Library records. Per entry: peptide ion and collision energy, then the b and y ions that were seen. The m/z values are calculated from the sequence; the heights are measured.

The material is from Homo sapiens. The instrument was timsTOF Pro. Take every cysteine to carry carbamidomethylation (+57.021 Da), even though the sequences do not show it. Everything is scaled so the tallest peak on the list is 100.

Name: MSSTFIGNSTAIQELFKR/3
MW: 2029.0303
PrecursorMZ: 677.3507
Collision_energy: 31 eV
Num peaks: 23
306.112 46 b3+
407.159 31 b4+
450.282 62 y3+
467.279 71 y7++
553.322 49 y9++
554.228 49 b5+
563.366 45 y4+
596.838 80 y10++
653.859 30 y11++
667.312 9 b6+
682.370 56 y12++
692.409 31 y5+
738.912 100 y13++
812.446 54 y14++
820.468 75 y6+
862.970 40 y15++
906.486 35 y16++
933.552 20 y7+
950.002 90 y17++
1004.589 36 y8+
1105.636 9 y9+
1306.711 22 y11+
1363.733 39 y12+

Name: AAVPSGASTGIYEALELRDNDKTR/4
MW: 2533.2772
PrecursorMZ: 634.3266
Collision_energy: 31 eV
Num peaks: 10
404.262 97 y3+
509.275 76 y8++
573.797 53 y9++
630.339 100 y10++
633.331 40 y5+
730.379 90 y12++
896.963 15 y15++
991.003 66 y17++
1055.032 81 y19++
1098.548 90 y20++

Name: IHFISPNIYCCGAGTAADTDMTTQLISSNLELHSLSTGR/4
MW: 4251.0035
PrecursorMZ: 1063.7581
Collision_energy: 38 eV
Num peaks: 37
405.219 66 b7++
461.761 42 b8++
511.303 45 b4+
533.304 17 y5+
543.293 42 b9++
598.335 68 b5+
657.344 59 y12++
703.323 31 b11++
757.402 47 y14++
767.352 55 b13++
795.863 43 b14++
846.387 42 b15++
870.479 18 y8+
881.906 59 b16++
917.424 76 b17++
922.515 50 b8+
974.938 100 b18++
979.021 76 y18++
1025.462 22 b19++
1044.541 21 y19++
1085.578 63 b9+
1102.055 45 y20++
1112.606 18 y10+
1152.579 41 y21++
1210.092 53 y22++
1245.609 58 b10+
1245.611 43 y23++
1281.129 8 y24++
1313.681 23 y12+
1331.653 43 y25++
1360.164 9 y26++
1424.193 42 y28++
1462.661 8 b12+
1504.208 39 y29++
1513.797 8 y14+
1533.698 10 b13+
1590.719 10 b14+

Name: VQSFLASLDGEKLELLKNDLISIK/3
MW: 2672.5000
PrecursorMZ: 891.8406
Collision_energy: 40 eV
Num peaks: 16
315.166 100 b3+
646.356 57 b6+
699.932 35 y12++
733.388 40 b7+
802.467 17 y7+
914.525 83 y16++
930.562 41 y8+
971.067 35 y17++
1014.583 55 y18++
1043.646 9 y9+
1050.102 35 y19++
1106.644 46 y20++
1164.146 43 b21++
1180.178 23 y21++
1223.694 56 y22++
1264.205 21 b23++

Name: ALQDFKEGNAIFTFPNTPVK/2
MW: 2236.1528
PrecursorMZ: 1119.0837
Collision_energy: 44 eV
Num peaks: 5
343.234 42 y3+
655.377 100 y6+
1405.747 46 y13+
1582.790 9 b14+
1662.885 36 y15+

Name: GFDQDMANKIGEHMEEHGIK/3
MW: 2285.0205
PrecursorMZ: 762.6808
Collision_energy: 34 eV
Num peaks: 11
317.218 86 y3+
454.277 28 y4+
490.735 100 y8++
563.210 99 b5+
704.356 67 y12++
722.320 97 b13++
761.378 65 y13++
843.403 32 y7+
862.416 85 y15++
1120.509 56 b10+
1166.526 12 y10+

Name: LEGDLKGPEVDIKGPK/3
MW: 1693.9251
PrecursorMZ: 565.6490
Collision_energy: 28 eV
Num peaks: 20
243.134 34 b2+
301.187 38 y3+
415.182 84 b4+
491.782 51 y9++
520.293 89 y10++
542.366 43 y5+
584.340 100 y11++
640.882 56 y12++
657.393 21 y6+
698.396 36 y13++
726.906 95 y14++
756.461 21 y7+
774.917 66 b15++
791.428 57 y15++
885.504 33 y8+
939.478 90 b9+
982.557 44 y9+
1039.578 87 y10+
1167.673 41 y11+
1266.658 20 b12+

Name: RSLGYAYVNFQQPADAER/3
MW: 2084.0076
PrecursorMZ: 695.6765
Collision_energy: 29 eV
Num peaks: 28
281.135 47 y5++
329.661 54 y6++
375.199 51 y3+
406.208 31 b7++
414.246 10 b4+
455.743 28 b8++
457.720 23 y8++
490.226 31 y4+
512.764 21 b9++
531.254 14 y9++
561.263 5 y5+
577.309 9 b5+
586.298 32 b10++
637.810 36 y11++
648.346 9 b6+
650.328 29 b11++
658.315 100 y6+
714.357 9 b12++
786.374 33 y7+
811.410 34 b7+
910.478 21 b8+
914.433 39 y8+
1024.521 20 b9+
1061.501 9 y9+
1171.589 27 b10+
1175.544 10 y10+
1299.648 9 b11+
1427.707 13 b12+

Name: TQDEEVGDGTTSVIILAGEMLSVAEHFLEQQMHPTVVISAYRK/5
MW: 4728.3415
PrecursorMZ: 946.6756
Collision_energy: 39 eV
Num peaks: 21
474.183 42 b4+
603.226 100 b5+
635.867 38 y11++
701.387 76 y12++
702.294 63 b6+
829.446 30 y14++
836.499 73 y7+
874.342 10 b8+
893.967 34 y15++
931.364 59 b9+
950.509 27 y16++
1032.412 53 b10+
1092.573 46 y18++
1133.668 38 y10+
1192.613 24 y20++
1220.491 21 b12+
1285.663 70 y22++
1319.560 10 b13+
1432.644 38 b14+
1500.757 14 y26++
1536.276 50 y27++

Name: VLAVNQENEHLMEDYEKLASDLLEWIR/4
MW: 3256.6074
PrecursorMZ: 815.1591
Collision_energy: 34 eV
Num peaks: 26
213.160 27 b2+
284.197 100 b3+
288.203 10 y2+
383.265 35 b4+
474.282 28 y3+
497.308 46 b5+
567.781 44 b10++
603.325 31 y4+
625.367 19 b6+
672.388 31 y11++
716.409 69 y5+
818.441 35 y13++
829.493 42 y6+
875.954 28 y14++
940.475 35 y15++
944.520 41 y7+
957.931 43 b16++
1031.552 29 y8+
1102.589 62 y9+
1131.067 31 y18++
1195.589 17 y19++
1215.673 20 y10+
1252.610 10 y20++
1317.131 24 y21++
1438.182 68 y23++
1487.716 16 y24++

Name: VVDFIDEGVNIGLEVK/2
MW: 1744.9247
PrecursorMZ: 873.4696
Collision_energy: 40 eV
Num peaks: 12
314.171 23 b3+
375.224 36 y3+
461.239 100 b4+
545.329 49 y5+
658.413 46 y6+
928.546 37 y9+
1057.589 37 y10+
1088.526 42 b10+
1172.616 54 y11+
1201.610 28 b11+
1285.700 11 y12+
1371.715 17 b13+

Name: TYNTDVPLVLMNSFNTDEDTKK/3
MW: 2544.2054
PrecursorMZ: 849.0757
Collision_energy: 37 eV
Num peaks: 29
265.118 61 b2+
376.255 41 y3+
379.161 66 b3+
480.209 43 b4+
491.282 7 y4+
549.259 42 y9++
592.775 100 y10++
595.236 42 b5+
620.325 34 y5+
649.797 56 y11++
694.304 16 b6+
715.317 32 y12++
735.352 15 y6+
821.393 57 y14++
836.400 29 y7+
904.441 35 b8+
926.461 48 y16++
950.443 33 y8+
975.996 72 y17++
1003.509 15 b9+
1033.509 26 y18++
1084.033 20 y19++
1116.594 16 b10+
1141.054 74 y20++
1184.543 36 y10+
1298.586 26 y11+
1429.626 7 y12+
1542.710 6 y13+
1641.779 8 y14+